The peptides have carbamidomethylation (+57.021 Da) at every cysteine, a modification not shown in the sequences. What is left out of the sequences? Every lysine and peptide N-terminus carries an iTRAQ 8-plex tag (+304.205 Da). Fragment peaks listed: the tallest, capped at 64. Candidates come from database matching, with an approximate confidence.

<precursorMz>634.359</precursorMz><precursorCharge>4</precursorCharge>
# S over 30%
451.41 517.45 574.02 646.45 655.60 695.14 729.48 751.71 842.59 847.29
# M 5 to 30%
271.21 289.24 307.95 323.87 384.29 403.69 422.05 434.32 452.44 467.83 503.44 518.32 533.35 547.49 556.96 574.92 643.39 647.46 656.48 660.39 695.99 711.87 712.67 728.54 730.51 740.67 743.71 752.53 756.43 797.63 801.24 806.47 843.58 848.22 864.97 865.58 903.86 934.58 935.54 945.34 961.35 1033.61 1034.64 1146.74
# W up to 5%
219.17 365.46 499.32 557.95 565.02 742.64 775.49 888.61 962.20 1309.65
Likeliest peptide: EVICQVLYLGNVIDYK 0.99
Molecular formula: C102[13C]14H188N26[15N]2O32S
Intensity explained: 83%
Backbone bonds with an ion: 15 of 15
From protein: OX-2 membrane glycoprotein (Cd200, P04218)
Position in protein: 211-226
Observed mass: 2533.407 Da
Residues whose order the peaks leave open: none
Peak annotations:
307.95 → y2^2+
365.46 → y3^2+
422.05 → y4^2+
434.32 → b1
451.41 → y1
452.44 → y1 isotope
467.83 → b5^2+
517.45 → b6^2+
533.35 → b2
556.96 → y7^2+
574.02 → b7^2+
646.45 → b3
647.46 → b3 isotope
655.60 → b8^2+
695.14 → y9^2+
711.87 → b9^2+
729.48 → y3
730.51 → y3 isotope
740.67 → b10^2+
742.64 → y10-H2O^2+
751.71 → y10^2+
797.63 → b11^2+
801.24 → y11^2+
806.47 → b4
842.59 → y4
843.58 → y4 isotope
847.29 → b12^2+
864.97 → y12^2+
903.86 → b13^2+
934.58 → b5
935.54 → b5 isotope
945.34 → y13^2+
961.35 → b14^2+
1033.61 → b6
1034.64 → b6 isotope
1146.74 → b7
1309.65 → b8

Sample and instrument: Source organism: Rattus rattus. Sample conditions: material: INS-1E insulinoma cells; strain: INS-1E. Enzyme used for proteolysis: trypsin. Instrument: LTQ Orbitrap Velos, CID. The fragment scans are low resolution (about ±0.5 m/z).